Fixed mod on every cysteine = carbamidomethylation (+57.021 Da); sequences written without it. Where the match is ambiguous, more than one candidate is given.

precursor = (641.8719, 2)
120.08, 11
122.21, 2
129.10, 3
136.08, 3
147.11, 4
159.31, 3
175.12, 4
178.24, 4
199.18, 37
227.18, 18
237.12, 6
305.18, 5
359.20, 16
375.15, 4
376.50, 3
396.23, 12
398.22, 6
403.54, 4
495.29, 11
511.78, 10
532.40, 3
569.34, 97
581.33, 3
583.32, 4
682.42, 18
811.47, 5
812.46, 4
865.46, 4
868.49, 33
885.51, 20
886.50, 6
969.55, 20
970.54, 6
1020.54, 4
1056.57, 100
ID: LLSTGEIPIPSR (prob. 99%)
PTMs: none
Molecular formula: C57H99N15O18
Precursor error: -0.0 ppm
Explained intensity: 72%
Bond coverage: 8 of 11
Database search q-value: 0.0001
Protein's organism: Trichoplusia ni
Observed mass: 1281.729 Da
Fragment ions: 175.12 y1 | 199.18 a2 | 227.18 b2 | 359.20 y3 | 375.15 internal STGE | 569.34 y5 | 583.32 b6-H2O | 682.42 y6 | 811.47 b8 | 868.49 y8 | 969.55 y9 | 1056.57 y10

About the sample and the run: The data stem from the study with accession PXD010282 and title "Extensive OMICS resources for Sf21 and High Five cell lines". The study covers Spodoptera frugiperda and Trichoplusia ni. Digestion was done with trypsin. Processing: isotope clusters collapsed and converted to charge 1; other peaks left as measured.